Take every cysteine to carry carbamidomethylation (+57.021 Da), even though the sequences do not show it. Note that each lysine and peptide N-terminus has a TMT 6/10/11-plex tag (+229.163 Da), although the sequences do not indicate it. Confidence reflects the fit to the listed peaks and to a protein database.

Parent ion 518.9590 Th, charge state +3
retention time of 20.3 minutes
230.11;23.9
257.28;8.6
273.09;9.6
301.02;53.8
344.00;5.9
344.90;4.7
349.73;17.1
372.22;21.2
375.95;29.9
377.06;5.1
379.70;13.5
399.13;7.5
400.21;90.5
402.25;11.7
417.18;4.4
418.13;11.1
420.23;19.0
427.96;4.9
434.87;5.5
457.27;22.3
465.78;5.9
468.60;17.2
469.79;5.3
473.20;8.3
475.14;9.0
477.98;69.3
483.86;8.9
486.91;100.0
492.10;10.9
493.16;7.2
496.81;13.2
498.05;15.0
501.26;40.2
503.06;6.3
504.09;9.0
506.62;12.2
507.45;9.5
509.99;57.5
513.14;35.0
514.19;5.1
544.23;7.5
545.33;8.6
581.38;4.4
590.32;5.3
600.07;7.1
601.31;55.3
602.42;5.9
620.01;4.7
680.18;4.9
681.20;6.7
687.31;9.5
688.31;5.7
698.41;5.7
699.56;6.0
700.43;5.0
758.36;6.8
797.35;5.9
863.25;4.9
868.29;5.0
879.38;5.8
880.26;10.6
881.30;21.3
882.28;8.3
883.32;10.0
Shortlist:
1) QQDPVASSHK: 99%
PTMs: only the fixed ones
Molecular formula: C61[13C]8H113N17[15N]2O21
Intensity explained: 43%
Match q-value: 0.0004
Fragment ions: y2^2 = 257.28, b3^2 or y3^2 = 301.02, y1 = 375.95, y1+i = 377.06, y5^2 = 379.70, b5^2 = 399.13, y9^3 = 400.21, y6-H2O^2 = 420.23, y7^2 or b7^2 = 477.98, y2 = 513.14, y2+i = 514.19, b3 = 601.31, b3+i = 602.42, b4-H2O = 680.18, b4-NH3 = 681.20, y4 = 687.31, b4 = 698.41, y5 = 758.36, b5 = 797.35, b6 = 868.29

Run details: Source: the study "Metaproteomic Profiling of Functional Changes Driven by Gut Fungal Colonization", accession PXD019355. Sample organism: Mus musculus. Enzyme used for proteolysis: trypsin. Fragmentation was carried out by CID, with Orbitrap Fusion Lumos as the instrument. Fragment masses are of low resolution, good to about 0.5 m/z.